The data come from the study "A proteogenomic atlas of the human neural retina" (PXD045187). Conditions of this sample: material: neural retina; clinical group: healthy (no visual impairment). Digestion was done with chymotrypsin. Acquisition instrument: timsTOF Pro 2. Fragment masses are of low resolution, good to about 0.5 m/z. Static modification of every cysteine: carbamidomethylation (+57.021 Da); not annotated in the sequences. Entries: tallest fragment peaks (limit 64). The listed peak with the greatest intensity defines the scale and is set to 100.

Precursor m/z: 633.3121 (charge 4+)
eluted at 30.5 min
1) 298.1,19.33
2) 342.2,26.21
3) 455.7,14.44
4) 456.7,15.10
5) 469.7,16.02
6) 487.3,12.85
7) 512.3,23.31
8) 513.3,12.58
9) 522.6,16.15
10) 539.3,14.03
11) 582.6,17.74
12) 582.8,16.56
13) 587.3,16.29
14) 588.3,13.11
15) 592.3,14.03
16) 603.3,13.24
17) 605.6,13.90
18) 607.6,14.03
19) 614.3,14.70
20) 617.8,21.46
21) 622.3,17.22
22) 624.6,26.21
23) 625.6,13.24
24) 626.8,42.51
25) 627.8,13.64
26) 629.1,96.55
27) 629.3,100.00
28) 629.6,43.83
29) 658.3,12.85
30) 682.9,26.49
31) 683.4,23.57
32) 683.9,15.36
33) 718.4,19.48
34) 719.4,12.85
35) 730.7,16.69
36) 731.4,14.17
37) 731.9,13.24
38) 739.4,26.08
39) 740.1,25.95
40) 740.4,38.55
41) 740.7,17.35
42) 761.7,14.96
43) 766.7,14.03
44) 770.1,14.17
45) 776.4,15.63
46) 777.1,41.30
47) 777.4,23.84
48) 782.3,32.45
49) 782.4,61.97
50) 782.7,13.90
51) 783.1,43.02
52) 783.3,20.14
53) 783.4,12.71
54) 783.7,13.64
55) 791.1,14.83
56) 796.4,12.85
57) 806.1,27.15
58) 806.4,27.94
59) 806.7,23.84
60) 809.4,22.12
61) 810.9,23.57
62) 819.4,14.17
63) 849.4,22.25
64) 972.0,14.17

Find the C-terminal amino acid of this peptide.
Tryptophan [W].

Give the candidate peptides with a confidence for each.
NAEFKDKDFAIDIIKSTHDHW 0.99

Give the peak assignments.
y_2	342.2
precursor-H2O^4	629.1
y_11^2	682.9
y_12^2	718.4
y_6	782.4
b_14^2	810.9
y_14^2	849.4